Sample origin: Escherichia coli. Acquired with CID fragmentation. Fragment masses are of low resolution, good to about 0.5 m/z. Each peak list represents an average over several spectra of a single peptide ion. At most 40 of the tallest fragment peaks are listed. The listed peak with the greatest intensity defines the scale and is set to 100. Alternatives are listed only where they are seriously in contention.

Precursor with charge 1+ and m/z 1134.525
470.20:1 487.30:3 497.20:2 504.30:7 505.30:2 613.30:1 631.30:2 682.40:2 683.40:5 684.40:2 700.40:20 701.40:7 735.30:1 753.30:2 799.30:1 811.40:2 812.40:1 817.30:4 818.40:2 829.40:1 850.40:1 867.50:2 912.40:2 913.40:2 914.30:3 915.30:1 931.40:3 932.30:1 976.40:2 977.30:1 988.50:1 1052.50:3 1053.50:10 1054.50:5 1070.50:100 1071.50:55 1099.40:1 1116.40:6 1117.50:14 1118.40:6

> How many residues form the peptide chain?
Length: 10 residues.

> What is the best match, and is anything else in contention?
1. SAM(+15.99)EPVWNGK [99%]

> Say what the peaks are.
* 700.40 = y6
* 701.40 = y6 M+1
* 931.40 = b8
* 932.30 = b8 M+1
* 1117.50 = precursor-NH3

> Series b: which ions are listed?
b8.

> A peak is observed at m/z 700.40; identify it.
The peak at m/z 700.40 belongs to y6, i.e. the last 6 residues (PVWNGK), charge 1+.